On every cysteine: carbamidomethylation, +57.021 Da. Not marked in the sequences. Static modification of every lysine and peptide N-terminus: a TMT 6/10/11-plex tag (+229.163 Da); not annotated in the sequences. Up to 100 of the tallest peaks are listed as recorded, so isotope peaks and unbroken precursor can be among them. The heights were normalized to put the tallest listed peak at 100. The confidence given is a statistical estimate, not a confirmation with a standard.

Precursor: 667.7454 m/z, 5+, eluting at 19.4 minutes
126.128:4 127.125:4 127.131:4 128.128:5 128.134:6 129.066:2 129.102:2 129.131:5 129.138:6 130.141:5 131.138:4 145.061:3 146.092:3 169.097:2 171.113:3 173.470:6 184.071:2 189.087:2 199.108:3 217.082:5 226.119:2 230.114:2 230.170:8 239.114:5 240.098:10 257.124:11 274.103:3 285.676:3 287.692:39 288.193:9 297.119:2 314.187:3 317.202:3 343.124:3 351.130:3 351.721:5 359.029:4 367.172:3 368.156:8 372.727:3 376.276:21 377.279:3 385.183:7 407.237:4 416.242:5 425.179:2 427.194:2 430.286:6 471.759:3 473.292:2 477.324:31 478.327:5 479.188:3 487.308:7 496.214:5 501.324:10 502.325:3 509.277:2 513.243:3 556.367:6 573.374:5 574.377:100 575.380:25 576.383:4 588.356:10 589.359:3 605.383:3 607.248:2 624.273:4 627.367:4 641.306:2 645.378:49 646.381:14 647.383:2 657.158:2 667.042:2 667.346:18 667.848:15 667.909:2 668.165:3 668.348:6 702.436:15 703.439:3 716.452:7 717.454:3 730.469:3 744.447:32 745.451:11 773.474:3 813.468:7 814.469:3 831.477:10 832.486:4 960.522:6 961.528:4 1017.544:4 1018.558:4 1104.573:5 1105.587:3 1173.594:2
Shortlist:
* SIASGVSEGSSTQQQQQQQQGSGSGVPTK: high
PTMs: only the fixed ones | Error: +3.1 ppm | Bonds covered: 14 of 28 | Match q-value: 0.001 | Source protein: Uncharacterized protein (CTHT_0040450, G0S9Z6) | Position in protein: 209-237 | Taxon: Chaetomium thermophilum | Precursor neutral mass: 3333.691 Da
Peak assignments:
126.128	reporter
127.125	reporter
127.131	reporter
128.128	reporter
128.134	reporter
129.131	reporter
129.138	reporter
130.141	reporter
131.138	reporter
145.061	internal SG
171.113	internal PT-CO
189.087	internal ST
199.108	internal PT
217.082	internal SE
230.114	internal TQ
230.170	whole tag
257.124	internal QQ
274.103	internal SEG
287.692	y3^2
288.193	y3^2 13C
317.202	b1
376.276	y1
377.279	y1 13C
385.183	internal QQQ
430.286	b2
477.324	y2
478.327	y2 13C
501.324	b3
502.325	b3 13C
513.243	internal QQQQ
556.367	y3-H2O
574.377	y3
575.380	y3 13C
576.383	y3 13C2
588.356	b4
589.359	b4 13C
627.367	b5-H2O
645.378	b5
646.381	b5 13C
647.383	b5 13C2
716.452	a6
717.454	a6 13C
730.469	y5
744.447	b6
745.451	b6 13C
813.468	b7-H2O
814.469	b7-H2O 13C
831.477	b7
832.486	b7 13C
960.522	b8
961.528	b8 13C
1017.544	b9
1104.573	b10
1173.594	b11-H2O

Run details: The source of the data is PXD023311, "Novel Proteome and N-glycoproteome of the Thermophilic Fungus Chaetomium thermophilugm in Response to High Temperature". The sample was obtained from Thermochaetoides thermophila. Conditions of this sample: strain: CGMCC 3.17990; material: mycelium; medium: CCM medium; time: 3 days growth; temperature: 30, 50 and 55 °C mixed in one TMT set; fraction: 3. Cleaved with trypsin. Spectra were recorded on Q Exactive Plus using HCD fragmentation.